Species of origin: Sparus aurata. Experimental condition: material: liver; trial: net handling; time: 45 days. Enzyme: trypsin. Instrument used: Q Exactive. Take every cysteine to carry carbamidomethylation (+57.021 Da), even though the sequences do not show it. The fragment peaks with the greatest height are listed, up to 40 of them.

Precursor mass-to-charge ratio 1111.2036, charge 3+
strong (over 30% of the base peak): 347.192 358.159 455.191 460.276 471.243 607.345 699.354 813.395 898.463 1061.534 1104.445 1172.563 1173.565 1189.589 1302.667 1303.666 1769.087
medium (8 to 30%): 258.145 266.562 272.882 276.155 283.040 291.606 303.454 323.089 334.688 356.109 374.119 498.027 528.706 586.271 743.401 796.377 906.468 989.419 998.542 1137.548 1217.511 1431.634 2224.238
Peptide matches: {"LLDEVENPGSTSGMLEEDLIQYYQFLAEK": "very likely"}
Modified residues: none | Chemical formula: C148H227N33O52S | Calculated monoisotopic mass: 3330.5854 Da | Mass error: +1.1 ppm | Backbone bonds with an ion: 11 of 28 | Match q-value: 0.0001 | Protein: Protein sel-1 homolog 1 (SEL1L, A0A671YDA7) | Taxon: Sparus aurata | Neutral mass: 3330.589 Da | Residues whose order the peaks leave open: L1-E4, V5-E6, P8-L19, Y23-Q24, E28-K29
Ion assignments:
y9: 1189.589
y8: 1061.534
y5: 607.345
y7: 898.463
y3: 347.192
b4: 471.243
y10 isotope: 1303.666
y4: 460.276
y10: 1302.667
b6: 699.354
b7: 813.395
int(QYY): 455.191
y9-NH3 isotope: 1173.565
y9-NH3: 1172.563
int(LDE): 358.159
b11-H2O: 1137.548
b7-NH3: 796.377
int(EED-H2O): 356.109
int(EED): 374.119
y2: 276.155
y2-H2O: 258.145